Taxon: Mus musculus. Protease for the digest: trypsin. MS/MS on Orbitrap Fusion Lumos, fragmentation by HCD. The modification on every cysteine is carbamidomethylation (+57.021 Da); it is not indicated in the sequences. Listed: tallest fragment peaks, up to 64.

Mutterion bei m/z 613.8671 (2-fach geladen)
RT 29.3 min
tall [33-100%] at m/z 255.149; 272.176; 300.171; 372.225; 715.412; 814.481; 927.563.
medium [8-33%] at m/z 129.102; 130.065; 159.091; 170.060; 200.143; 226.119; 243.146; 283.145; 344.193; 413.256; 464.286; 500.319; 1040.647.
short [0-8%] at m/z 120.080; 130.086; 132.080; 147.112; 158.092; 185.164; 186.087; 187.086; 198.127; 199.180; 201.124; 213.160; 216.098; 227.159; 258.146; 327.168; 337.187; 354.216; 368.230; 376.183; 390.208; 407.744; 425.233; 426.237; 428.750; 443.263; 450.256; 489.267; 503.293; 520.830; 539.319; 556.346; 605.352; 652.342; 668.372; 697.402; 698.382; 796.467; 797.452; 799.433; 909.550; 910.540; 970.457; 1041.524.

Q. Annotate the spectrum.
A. y1 +K 147.11, y3 +PQ 372.23, y4 +K 500.32, y6 +TN 715.41, y7 +V 814.48, y7 2+ 407.74, y8 +I 927.56, y8 2+ 464.29, y9 +L 1040.65, y9 2+ 520.83, b2 +WL 300.17, b3 +I 413.26, y1-H2O 129.10, y1-NH3 130.09, y2-NH3 258.15, y3-H2O 354.22, y6-H2O 697.40, y6-NH3 698.38, y7-H2O 796.47, y7-NH3 797.45, y8-H2O 909.55, y8-NH3 910.54, a2 272.18, precursor-NH3 2+ 605.35, internal-IV-CO 185.16, internal-VT 201.12, internal-IV 213.16, internal-TN 216.10, internal-PQ 226.12, internal-NK 243.15, internal-TNK 344.19, internal-VTNK 443.26, immonium W 159.09

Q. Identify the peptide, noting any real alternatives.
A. WLIVTNKPQK
Conf.: 0.99

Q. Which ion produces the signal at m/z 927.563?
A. m/z 927.563 is due to y8, that is, the last 8 residues (IVTNKPQK), charge 1+.

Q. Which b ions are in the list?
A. b2 and b3.

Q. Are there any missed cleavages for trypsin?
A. Zero missed sites.

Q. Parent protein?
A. Solute carrier family 22 member 27 (Slc22a27, Q76M72), residues 285 to 294; number of other genes with the same peptide: 3.